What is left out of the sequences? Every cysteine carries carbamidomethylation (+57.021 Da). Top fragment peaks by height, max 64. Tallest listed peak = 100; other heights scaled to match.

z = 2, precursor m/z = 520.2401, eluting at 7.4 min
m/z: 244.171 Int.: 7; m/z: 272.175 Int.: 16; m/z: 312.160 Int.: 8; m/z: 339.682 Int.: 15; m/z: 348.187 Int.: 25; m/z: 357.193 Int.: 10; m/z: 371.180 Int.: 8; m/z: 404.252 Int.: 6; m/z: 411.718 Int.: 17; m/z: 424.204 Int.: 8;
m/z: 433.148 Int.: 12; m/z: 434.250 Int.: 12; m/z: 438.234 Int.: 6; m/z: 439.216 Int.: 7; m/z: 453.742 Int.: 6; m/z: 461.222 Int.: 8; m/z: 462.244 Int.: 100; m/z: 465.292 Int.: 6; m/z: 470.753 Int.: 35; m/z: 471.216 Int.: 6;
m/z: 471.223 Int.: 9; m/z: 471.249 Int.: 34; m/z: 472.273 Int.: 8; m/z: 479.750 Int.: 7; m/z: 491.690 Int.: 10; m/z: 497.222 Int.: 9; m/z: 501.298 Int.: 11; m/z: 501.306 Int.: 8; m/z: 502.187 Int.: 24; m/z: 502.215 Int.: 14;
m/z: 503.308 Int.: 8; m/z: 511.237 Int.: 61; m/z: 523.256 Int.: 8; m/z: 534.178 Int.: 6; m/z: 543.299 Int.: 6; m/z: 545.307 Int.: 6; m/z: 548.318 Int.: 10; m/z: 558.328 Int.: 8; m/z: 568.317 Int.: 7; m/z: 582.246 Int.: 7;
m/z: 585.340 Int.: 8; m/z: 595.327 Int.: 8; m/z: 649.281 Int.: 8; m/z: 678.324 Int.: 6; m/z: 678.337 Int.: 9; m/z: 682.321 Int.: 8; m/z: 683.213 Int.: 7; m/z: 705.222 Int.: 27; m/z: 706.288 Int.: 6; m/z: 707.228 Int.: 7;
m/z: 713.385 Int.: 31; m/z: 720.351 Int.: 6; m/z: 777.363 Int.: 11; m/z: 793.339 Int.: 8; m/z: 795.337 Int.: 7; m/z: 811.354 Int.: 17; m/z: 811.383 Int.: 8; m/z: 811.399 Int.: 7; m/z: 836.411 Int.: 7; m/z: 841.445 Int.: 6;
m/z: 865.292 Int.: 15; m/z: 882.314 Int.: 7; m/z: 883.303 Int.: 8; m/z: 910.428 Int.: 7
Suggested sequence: EVET[+79.9663]PEKK (99%)
Modified residues: phosphorylation on T4; Chemical formula: C41H71N10O19P; Calculated mass: 1038.4635 Da; Mass error: +2.1 ppm; Explained intensity: 22%; Cleavages seen: 5 of 7; From protein: Serine/threonine-protein kinase tousled-like 2 (TLK2, Q86UE8); Protein positions: 49-56; Precursor neutral mass: 1038.466 Da; Stretches of unproven order: E6-K8
Matched peaks: y6-H3PO4 2+ at 357.193; y3 at 404.252; precursor-H3PO4 2+ at 471.249; y4 at 501.306; precursor-H2O 2+ at 511.237; y5 at 682.321; y6-H3PO4 at 713.385; y6 at 811.354; y7 at 910.428

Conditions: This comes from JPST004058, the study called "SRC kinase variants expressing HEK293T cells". The sample originates from Homo sapiens. Sample details: strain: HEK293T; material: cell lysate; extract: TiO2 phosphopeptide enrichment. The digest was prepared with trypsin.